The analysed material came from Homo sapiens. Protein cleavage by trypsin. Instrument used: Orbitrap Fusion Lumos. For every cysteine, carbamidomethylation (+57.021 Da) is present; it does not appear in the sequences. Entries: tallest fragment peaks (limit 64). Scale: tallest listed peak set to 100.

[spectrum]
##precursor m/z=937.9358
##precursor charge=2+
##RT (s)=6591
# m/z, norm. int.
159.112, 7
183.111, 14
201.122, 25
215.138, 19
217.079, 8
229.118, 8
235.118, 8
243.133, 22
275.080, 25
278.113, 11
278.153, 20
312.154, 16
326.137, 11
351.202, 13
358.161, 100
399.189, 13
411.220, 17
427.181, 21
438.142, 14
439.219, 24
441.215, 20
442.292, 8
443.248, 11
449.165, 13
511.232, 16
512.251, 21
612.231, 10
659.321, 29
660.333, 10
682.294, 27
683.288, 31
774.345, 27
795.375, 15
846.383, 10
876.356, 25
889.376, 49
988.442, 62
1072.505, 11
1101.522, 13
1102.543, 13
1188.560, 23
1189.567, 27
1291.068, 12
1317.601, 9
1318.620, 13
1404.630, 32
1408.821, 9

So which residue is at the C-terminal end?
Lysine, symbol K.

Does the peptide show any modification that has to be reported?
Yes, the peptide has deamidation on N10.

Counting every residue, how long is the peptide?
Residue count: 16.

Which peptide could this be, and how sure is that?
LEDLSESIVN[Deamidated]DFAYMK
Assignment confidence: 99%

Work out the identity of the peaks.
183.111 int. LS-18
201.122 int. LS
215.138 a_2
229.118 int. DL
243.133 b_2
278.153 y_2
358.161 b_3
441.215 y_3
449.165 int. N[Deamidated]DFA
512.251 y_4
659.321 y_5
774.345 b_7
889.376 y_7
988.442 y_8
1101.522 b_10
1188.560 y_10
1189.567 y_10 isotope
1317.601 y_11
1404.630 y_12